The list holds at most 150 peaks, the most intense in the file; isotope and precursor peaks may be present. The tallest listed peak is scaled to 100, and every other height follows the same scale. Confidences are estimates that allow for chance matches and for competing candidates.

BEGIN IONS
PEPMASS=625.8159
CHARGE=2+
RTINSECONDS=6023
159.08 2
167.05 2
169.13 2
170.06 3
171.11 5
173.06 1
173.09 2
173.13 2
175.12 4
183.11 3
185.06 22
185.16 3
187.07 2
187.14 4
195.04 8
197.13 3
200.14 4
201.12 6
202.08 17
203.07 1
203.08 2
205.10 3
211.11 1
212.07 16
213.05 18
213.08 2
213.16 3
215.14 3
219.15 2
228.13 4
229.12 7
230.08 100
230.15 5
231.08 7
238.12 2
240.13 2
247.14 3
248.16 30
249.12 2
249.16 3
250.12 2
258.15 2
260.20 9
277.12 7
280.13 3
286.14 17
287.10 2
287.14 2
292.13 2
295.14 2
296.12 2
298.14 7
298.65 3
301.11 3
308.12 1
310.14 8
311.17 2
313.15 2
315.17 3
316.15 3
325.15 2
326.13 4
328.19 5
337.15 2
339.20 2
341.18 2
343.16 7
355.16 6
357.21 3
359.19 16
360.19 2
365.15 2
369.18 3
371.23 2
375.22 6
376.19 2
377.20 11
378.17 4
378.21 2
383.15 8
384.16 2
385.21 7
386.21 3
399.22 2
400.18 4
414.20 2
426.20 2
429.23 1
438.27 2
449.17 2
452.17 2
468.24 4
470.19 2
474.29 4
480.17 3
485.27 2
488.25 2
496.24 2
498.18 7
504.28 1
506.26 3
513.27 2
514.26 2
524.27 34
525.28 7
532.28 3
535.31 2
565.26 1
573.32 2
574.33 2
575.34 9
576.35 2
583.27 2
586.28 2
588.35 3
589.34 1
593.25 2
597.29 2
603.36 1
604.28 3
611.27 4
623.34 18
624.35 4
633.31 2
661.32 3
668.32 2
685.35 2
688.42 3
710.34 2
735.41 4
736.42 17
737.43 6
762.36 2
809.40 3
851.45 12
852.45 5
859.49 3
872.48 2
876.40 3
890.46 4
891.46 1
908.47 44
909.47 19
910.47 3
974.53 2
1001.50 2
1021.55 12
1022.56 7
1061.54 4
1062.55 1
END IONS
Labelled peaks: 248.16 (y2+ +TK) | 377.20 (y3+ +E) | 524.27 (y4+ +F) | 623.34 (y5+ +V) | 736.42 (y6+ +L) | 851.45 (y7+ +D) | 908.47 (y8+ +G) | 1021.55 (y9+ +L) | 230.08 (b2+ +DN) | 343.16 (b3+ +L) | 400.18 (b4+ +G) | 230.15 (y2-H2O+) | 359.19 (y3-H2O+) | 506.26 (y4-H2O+) | 890.46 (y8-H2O+) | 212.07 (b2-H2O+) | 213.05 (b2-NH3+) | 325.15 (b3-H2O+) | 326.13 (b3-NH3+) | 383.15 (b4-NH3+) | 498.18 (b5-NH3+) | 611.27 (b6-NH3+) | 710.34 (b7-NH3+) | 202.08 (a2+) | 315.17 (a3+) | 173.06 (internal GD) | 185.16 (internal LV-CO) | 200.14 (internal NL-CO) | 201.12 (internal DL-CO) | 213.16 (internal LV) | 219.15 (internal VF-CO) | 228.13 (internal NL) | 229.12 (internal DL) | 247.14 (internal VF) | 249.12 (internal FE-CO) | 277.12 (internal FE) | 328.19 (internal DLV) | 376.19 (internal VFE) | 378.17 (internal FET) | 385.21 (internal GDLV) | 399.22 (internal LGDL) | 203.08 (a2+ isotope) | 231.08 (b2+ isotope) | 249.16 (y2+ isotope) | 378.21 (y3+ isotope) | 384.16 (b4-NH3+ isotope) | 525.28 (y4+ isotope) | 624.35 (y5+ isotope) | 737.43 (y6+ isotope) | 852.45 (y7+ isotope) | 891.46 (y8-H2O+ isotope) | 909.47 (y8+ isotope) | 910.47 (y8+ 2nd isotope) | 1022.56 (y9+ isotope)
Peptide call: DNLGDLVFETK
Probability: 99%
Modifications: none; Chemical formula: C55H87N13O20; Monoisotopic mass: 1249.6190 Da; Mass error: -1.4 ppm; Explained intensity: 65%; Bonds covered: 8 of 10; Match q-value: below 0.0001; Source protein: Chromosome partitioning protein ParA (parA, Q5LWF1); Position in protein: 211-221; Precursor neutral mass: 1249.617 Da
Looks chimeric with: VADNITAMSDGNLTVDLK (3+, m/z 626.32): 171.11 (b2+) | 260.20 (y2+) | 286.14 (b3+) | 375.22 (y3+) | 474.29 (y4+) | 513.27 (b5+) | 575.34 (y5+) | 685.35 (b7+) | 688.42 (y6+) | 859.49 (y8+) | 1061.54 (y10+)

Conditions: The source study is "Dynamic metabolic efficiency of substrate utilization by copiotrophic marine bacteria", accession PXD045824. Species in the dataset: Alteromonas macleodii and Ruegeria pomeroyi DSS-3. Digestion enzyme: trypsin. Instrument: Orbitrap Fusion.